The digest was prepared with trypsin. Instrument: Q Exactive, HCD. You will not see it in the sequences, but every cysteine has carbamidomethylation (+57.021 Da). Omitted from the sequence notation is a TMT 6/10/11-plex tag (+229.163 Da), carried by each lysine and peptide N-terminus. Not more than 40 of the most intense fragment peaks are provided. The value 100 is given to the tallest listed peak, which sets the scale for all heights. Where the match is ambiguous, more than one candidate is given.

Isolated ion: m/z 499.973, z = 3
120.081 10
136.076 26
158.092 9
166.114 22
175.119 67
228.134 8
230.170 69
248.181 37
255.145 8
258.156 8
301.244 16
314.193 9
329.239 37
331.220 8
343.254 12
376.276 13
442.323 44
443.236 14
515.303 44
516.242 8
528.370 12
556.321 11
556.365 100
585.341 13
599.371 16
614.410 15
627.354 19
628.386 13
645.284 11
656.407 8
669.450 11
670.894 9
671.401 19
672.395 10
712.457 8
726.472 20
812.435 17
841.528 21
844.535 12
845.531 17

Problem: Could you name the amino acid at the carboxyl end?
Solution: Arginine, i.e. R.

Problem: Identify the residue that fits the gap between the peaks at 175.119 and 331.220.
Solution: Gap: 156.101 | Match: arginine (R) | Residue mass: 156.101

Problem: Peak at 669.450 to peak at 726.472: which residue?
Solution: Observed difference: 57.022. Matching residue: glycine (G). Residue mass: 57.021.

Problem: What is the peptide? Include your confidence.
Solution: VLNLGQALERR (confident, 99%)

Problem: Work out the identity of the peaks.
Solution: y1 at 175.119; y2 at 331.220; y2(2+) at 166.114; y10(2+) at 585.341; b1 at 329.239; b2 at 442.323; b3 at 556.365; b4 at 669.450; b5 at 726.472; y1-NH3 at 158.092; y2-NH3 at 314.193; y3-NH3 at 443.236; y4-NH3 at 556.321; y5-NH3 at 627.354; y7-NH3 at 812.435; a1 at 301.244; a3 at 528.370; int. LN at 228.134; cleaved tag at 230.170

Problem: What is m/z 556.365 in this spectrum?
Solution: The peak at m/z 556.365 is b3: the first 3 residues (VLN), charge 1+.

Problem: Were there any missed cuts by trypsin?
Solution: 1 (after R10).

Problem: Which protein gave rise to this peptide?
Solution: THO complex subunit 2 (THOC2, Q8NI27), residues 1137 to 1147.

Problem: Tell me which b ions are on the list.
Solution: b1, b2, b3, b4 and b5.